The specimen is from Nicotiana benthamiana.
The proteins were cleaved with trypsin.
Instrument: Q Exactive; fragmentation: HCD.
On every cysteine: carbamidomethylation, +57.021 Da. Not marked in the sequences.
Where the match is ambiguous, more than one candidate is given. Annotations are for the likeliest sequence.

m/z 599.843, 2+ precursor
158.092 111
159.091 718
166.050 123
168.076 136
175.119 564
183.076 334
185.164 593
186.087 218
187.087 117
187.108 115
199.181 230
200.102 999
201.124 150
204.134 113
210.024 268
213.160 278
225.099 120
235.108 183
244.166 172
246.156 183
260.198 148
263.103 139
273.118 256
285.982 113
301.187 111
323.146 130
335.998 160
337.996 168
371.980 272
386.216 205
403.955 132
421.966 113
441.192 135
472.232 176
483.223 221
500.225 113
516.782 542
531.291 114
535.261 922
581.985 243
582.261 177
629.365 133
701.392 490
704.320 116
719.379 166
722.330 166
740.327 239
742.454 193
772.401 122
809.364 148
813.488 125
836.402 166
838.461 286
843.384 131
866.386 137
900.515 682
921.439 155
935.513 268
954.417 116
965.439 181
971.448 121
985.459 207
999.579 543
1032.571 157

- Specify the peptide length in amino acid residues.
  The peptide has 12 residues.

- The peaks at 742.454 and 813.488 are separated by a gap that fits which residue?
  Here the gap is 71.034, a match for alanine (A) with its residue mass of 71.037.

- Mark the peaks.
  244.17 (y2 +PK), 629.37 (y6), 742.45 (y7 +L), 813.49 (y8 +A), 900.52 (y9 +S), 999.58 (y10 +V), 200.10 (b2 +AQ), 183.08 (b2-NH3), 273.12 (internal NAS)

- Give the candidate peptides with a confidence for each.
  1. AQVSALINASPK (0.99)

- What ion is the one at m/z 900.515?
  Identity of m/z 900.515: y9 - the last 9 residues (SALINASPK), charge 1+.